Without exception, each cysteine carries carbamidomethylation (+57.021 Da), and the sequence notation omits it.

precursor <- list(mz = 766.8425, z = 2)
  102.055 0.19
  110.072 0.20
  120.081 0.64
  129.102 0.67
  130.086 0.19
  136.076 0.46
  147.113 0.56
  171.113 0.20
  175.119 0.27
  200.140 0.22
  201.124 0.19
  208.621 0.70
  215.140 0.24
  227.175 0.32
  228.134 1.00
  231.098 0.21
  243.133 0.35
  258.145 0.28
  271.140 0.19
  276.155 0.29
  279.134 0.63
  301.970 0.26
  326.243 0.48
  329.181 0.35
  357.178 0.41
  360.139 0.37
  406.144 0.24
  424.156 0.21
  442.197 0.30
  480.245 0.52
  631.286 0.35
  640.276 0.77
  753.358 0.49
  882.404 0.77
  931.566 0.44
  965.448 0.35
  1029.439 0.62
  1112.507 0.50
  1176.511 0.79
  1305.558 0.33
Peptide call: GGIEFM[Oxidation]ELCGFEK - near certain, 99%
PTMs: oxidation on M6 | Formula: C67H101N15O22S2 | Theoretical neutral mass: 1531.6687 Da | Error: +1.1 ppm | Cleavages seen: 9 of 12 | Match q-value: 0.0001
Ion assignments: 102.055 = immonium E, 120.081 = immonium F, 129.102 = y1-H2O, 130.086 = y1-NH3, 147.113 = y1, 171.113 = GI internal, 200.140 = a3, 215.140 = IE-CO internal, 228.134 = b3, 243.133 = IE internal, 258.145 = y2-H2O, 276.155 = y2, 329.181 = a4, 357.178 = b4, 406.144 = EFM[Oxidation]-H2O internal, 424.156 = EFM[Oxidation] internal, 480.245 = y4, 640.276 = y5, 753.358 = y6, 882.404 = y7, 1029.439 = y8, 1112.507 = y9-CH4SO, 1176.511 = y9, 1305.558 = y10

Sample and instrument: Species of origin: Arabidopsis thaliana. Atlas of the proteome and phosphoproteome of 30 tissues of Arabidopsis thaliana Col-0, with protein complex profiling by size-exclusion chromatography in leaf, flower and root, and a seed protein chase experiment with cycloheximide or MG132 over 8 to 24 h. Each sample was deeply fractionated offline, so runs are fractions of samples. Sample conditions: strain: Columbia-0; genotype: wild type. Cleavage enzyme: trypsin. Fragmentation: HCD; instrument: Q Exactive HF.